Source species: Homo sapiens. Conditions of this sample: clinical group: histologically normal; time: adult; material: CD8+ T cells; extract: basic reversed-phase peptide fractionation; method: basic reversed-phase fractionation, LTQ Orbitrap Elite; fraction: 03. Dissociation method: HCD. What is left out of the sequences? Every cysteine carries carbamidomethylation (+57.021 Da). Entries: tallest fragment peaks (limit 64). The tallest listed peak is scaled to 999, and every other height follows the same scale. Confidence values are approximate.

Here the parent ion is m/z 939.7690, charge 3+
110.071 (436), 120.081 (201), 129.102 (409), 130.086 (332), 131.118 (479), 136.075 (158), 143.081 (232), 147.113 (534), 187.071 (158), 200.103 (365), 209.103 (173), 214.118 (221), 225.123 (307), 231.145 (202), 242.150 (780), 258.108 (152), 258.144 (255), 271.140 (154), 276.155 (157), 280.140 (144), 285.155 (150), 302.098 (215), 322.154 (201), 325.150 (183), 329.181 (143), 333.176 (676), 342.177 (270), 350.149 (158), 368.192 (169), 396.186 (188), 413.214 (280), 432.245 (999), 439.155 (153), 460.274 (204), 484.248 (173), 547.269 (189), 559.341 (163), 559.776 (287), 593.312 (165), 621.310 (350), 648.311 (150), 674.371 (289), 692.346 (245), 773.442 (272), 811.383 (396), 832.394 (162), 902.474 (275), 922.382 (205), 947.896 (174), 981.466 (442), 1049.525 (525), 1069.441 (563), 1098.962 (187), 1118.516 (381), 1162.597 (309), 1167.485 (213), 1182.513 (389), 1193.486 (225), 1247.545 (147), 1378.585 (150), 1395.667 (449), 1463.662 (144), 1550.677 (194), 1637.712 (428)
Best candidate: AAAQAAHADDFIQEMEHGIYTDVGEK
Confidence: 99%
Modifications: none; Elemental formula: C121H181N33O43S; Calculated monoisotopic mass: 2816.2712 Da; Error: +5.0 ppm; Precursor neutral mass: 2816.285 Da; Order not fixed by the main ion series: D9-E16, H17-I19, Y20-T21
Ions assigned: Imm-H = 110.071, Imm-F = 120.081, y1-H2O = 129.102, y1-NH3 = 130.086, Imm-Y = 136.075, b2 = 143.081, y1 = 147.113, b3 = 214.118, y2-H2O = 258.144, int. AAQ = 271.140, y2 = 276.155, int. AAH = 280.140, int. ADD = 302.098, b4-NH3 = 325.150, y3 = 333.176, b4 = 342.177, b5-NH3 = 396.186, b5 = 413.214, y4 = 432.245, int. HADD = 439.155, b6 = 484.248, y5 = 547.269, y10^2 = 559.776, a7 = 593.312, b7 = 621.310, b8 = 692.346, y7 = 811.383